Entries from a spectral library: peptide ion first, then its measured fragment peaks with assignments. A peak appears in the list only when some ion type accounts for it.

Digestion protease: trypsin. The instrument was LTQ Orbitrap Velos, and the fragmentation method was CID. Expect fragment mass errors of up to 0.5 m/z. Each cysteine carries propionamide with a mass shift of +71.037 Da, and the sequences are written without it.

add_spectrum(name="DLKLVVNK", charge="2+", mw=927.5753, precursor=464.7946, peaks={243.11: (34, "y2-H2O"), 261.15: (39, "y2"), 360.23: (15, "y3"), 455.51: (86, "precursor-H2O 2+"), 569.43: (34, "b5"), 668.52: (100, "b6")})
Posterior probability: 0.95

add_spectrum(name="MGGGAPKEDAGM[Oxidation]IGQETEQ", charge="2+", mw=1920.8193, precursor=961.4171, peaks={374.09: (8, "b5"), 673.29: (8, "y6-H2O"), 691.28: (35, "y6"), 692.32: (12, "y6 13C"), 728.43: (8, "b8"), 766.04: (8, "y14-H2O 2+"), 773.54: (11, "b16 2+"), 774.99: (100, "y14 2+"), 804.39: (30, "y7"), 805.42: (10, "y7 13C"), 810.61: (15, "y15 2+"), 843.35: (28, "b9"), 844.42: (12, "b9 13C"), 858.52: (15, "y17-H2O 2+"), 888.58: (94, "b18 2+"), 896.15: (7, "y18 2+"), 914.42: (24, "b10"), 915.53: (14, "b10 13C"), 1008.53: (11, "y9"), 1009.60: (7, "y9 13C"), 1079.55: (16, "y10"), 1080.51: (10, "y10 13C"), 1118.49: (27, "b12"), 1119.48: (14, "b12 13C"), 1194.63: (9, "y11"), 1231.64: (66, "b13"), 1232.57: (45, "b13 13C"), 1288.63: (8, "b14"), 1416.66: (28, "b15"), 1417.67: (14, "b15 13C"), 1545.76: (21, "b16"), 1546.63: (21, "b16 13C"), 1548.74: (22, "y14"), 1549.74: (25, "y14 13C"), 1646.85: (15, "b17"), 1647.76: (12, "b17 13C")})
Posterior probability: 0.99

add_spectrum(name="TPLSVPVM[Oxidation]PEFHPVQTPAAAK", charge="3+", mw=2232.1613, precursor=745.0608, peaks={381.19: (4, "b4-H2O"), 480.24: (10, "b5-H2O"), 481.28: (3, "b5-H2O 13C"), 498.28: (3, "b5"), 579.41: (2, "y16 3+"), 697.05: (4, "y13 2+"), 711.64: (4, "y20 3+"), 868.70: (100, "y16 2+"), 882.50: (3, "y9"), 883.51: (1, "y9 13C"), 918.26: (11, "y17 2+"), 961.73: (14, "y18 2+"), 1018.23: (8, "y19 2+"), 1057.60: (2, "y20-H2O 2+")})
Posterior probability: 0.99